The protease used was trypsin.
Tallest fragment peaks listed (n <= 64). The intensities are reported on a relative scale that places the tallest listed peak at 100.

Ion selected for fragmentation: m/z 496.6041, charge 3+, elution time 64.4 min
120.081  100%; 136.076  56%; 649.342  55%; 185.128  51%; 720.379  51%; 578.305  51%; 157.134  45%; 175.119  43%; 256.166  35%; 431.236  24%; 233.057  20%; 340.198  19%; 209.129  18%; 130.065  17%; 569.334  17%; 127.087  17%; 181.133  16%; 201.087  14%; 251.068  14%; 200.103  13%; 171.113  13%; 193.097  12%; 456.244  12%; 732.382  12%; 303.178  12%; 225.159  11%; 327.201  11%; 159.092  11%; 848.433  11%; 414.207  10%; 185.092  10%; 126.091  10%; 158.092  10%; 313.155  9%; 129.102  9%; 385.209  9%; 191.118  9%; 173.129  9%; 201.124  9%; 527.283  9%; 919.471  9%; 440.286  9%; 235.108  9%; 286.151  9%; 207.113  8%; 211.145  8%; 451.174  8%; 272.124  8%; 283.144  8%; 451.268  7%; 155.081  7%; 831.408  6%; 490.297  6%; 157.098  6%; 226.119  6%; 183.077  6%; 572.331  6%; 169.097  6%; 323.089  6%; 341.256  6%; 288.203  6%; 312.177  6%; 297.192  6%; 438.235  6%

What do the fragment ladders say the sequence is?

The 3+ precursor at m/z 496.6041 corresponds to a neutral mass of 1486.790 Da.

y ladder (C-terminus first), start = water + proton (19.018):
y1 175.119: +156.101 = R
y2 303.178: +128.059 = Q
y3 431.236: +128.058 = Q
y4 578.305: +147.069 = F
y5 649.342: +71.037 = A
y6 720.379: +71.037 = A
y7 848.433: +128.054 = Q
y8 919.471: +71.038 = A
What is left from the last y ion to MH+: 568.33 = an unread stretch

b ladder (N-terminus first), start = proton (1.007):
b2 185.128: +184.121 = a gap that could be A + L/I
b3 256.166: +71.038 = A
b5 440.286: +184.120 = a gap that could be A + L/I
b6 569.334: +129.048 = E

Partial sequence: (184.121 Da)A(184.120 Da)EAQAAFQQR.

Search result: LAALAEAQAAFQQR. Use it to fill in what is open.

184.121 = LA (calculated 184.121)
184.120 = LA (calculated 184.121)
Its calculated mass is 1486.789 Da, and the precursor gives 1486.790.

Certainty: very high, 99%
Interpreted peaks: 175.12 -> y1, 303.18 -> y2, 431.24 -> y3, 578.31 -> y4, 649.34 -> y5, 720.38 -> y6, 848.43 -> y7, 919.47 -> y8, 185.13 -> b2, 256.17 -> b3, 440.29 -> b5, 569.33 -> b6, 158.09 -> y1-NH3, 286.15 -> y2-NH3, 414.21 -> y3-NH3, 831.41 -> y7-NH3, 157.13 -> a2, 183.08 -> internal AE-H2O, 200.10 -> internal AQ, 201.09 -> internal AE, 272.12 -> internal AEA, 327.20 -> internal AALA, 385.21 -> internal ALAE, 120.08 -> imm F